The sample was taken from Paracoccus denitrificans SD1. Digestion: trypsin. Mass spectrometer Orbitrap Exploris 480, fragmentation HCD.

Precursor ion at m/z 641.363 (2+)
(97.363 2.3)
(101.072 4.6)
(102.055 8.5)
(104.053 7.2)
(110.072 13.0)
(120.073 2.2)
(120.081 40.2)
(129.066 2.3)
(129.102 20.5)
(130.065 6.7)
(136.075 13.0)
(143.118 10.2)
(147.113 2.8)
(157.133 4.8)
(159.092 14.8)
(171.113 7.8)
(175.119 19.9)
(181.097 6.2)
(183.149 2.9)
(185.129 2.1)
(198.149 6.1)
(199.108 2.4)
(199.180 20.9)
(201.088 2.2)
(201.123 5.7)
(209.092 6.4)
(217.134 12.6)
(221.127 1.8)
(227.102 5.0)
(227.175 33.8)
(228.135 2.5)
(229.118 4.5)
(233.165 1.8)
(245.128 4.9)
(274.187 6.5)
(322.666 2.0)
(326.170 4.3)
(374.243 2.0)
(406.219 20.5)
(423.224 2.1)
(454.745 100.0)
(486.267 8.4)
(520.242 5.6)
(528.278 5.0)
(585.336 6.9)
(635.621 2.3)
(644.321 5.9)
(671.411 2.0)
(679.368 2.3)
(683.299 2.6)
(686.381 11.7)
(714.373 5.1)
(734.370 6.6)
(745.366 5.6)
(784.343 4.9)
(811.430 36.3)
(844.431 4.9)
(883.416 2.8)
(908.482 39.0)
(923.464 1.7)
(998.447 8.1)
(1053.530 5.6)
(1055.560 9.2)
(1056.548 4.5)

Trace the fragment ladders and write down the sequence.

For the precursor at m/z 641.363 in charge state 2+, the neutral mass is 1280.711 Da.

Starting from water plus a proton (19.018), the y series reads from the C-terminus:
y1 175.119: +156.101 = R
y 486.267: +311.148 = an open gap
y 585.336: +99.069 = V
y 714.373: +129.037 = E
y 811.430: +97.057 = P
y 908.482: +97.052 = P
y 1055.560: +147.078 = F
MH+ minus the last y ion: 226.16 = perhaps L/I + L/I

b ions: N-terminus first, starting mass one proton (1.007):
b2 227.175: +226.168 = perhaps L/I + L/I
b3 374.243: +147.068 = F

That gives [226.168]FPPEV[311.148]R; these steps do not settle the rest.

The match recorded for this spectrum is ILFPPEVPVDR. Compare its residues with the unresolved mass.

IL weighs 226.168, for the gap of 226.168.
PVD weighs 311.148, for the gap of 311.148.
Its calculated mass is 1280.713 Da, and the precursor gives 1280.711.

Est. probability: 0.99
Annotated peaks:
m/z 175.119: y1
m/z 486.267: y4
m/z 585.336: y5
m/z 714.373: y6
m/z 811.430: y7
m/z 406.219: y7++
m/z 908.482: y8
m/z 454.745: y8++
m/z 1055.560: y9
m/z 528.278: y9++
m/z 227.175: b2
m/z 374.243: b3
m/z 199.180: a2
m/z 199.108: int. PE-CO
m/z 201.123: int. EV-CO
m/z 209.092: int. PE-H2O
m/z 217.134: int. FP-CO
m/z 227.102: int. PE
m/z 229.118: int. EV
m/z 245.128: int. FP
m/z 326.170: int. PEV
m/z 423.224: int. PPEV
m/z 102.055: Imm-E
m/z 120.081: Imm-F